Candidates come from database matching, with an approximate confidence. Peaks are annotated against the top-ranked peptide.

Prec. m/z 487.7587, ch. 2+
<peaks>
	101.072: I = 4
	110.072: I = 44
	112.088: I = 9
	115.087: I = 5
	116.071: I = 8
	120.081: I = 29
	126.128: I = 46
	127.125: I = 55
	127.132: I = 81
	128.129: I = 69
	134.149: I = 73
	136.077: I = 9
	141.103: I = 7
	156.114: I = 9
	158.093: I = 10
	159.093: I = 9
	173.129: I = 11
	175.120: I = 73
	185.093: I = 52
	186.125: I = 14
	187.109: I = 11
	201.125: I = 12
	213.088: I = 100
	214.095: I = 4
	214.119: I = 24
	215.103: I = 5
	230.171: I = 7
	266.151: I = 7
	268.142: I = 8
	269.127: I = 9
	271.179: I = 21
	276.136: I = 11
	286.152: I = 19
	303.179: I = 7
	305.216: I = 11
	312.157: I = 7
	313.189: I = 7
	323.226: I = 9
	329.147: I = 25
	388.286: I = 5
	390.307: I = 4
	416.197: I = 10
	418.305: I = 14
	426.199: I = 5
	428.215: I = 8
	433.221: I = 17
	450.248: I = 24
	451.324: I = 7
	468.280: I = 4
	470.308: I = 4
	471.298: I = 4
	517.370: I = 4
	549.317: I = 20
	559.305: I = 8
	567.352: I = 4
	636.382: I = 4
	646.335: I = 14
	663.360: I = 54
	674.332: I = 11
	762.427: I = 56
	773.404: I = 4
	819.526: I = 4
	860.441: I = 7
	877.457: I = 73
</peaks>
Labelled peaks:
mz,ion
101.072,imm Q
112.088,imm R-NH3
120.081,imm F
158.093,y1-NH3
175.120,y1
185.093,a2
186.125,VN-CO internal
187.109,DV-CO internal
213.088,b2
214.119,VN internal
215.103,DV internal
276.136,FQ internal
286.152,y2-NH3
303.179,y2
312.157,b3
313.189,VNV internal
329.147,DVN internal
426.199,b4
428.215,DVNV internal
433.221,y3-NH3
450.248,y3
549.317,y4
646.335,y5-NH3
663.360,y5
762.427,y6
877.457,y7
Sequences that fit:
* PDVNVFQR | 0.99
Calculated monoisotopic mass: 973.4981 Da
Precursor mass error: +4.8 ppm
Bond coverage: 7 of 7
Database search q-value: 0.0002
Neutral mass: 973.503 Da
Cleavage: one end was not made by the enzyme
Residues whose order the peaks leave open: none

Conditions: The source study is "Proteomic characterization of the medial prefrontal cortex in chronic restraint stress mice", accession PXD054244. The sample was prepared from Mus musculus. Conditions of this sample: material: medial prefrontal cortex. Digest: trypsin. Mass spectrometer used: Orbitrap Fusion Lumos.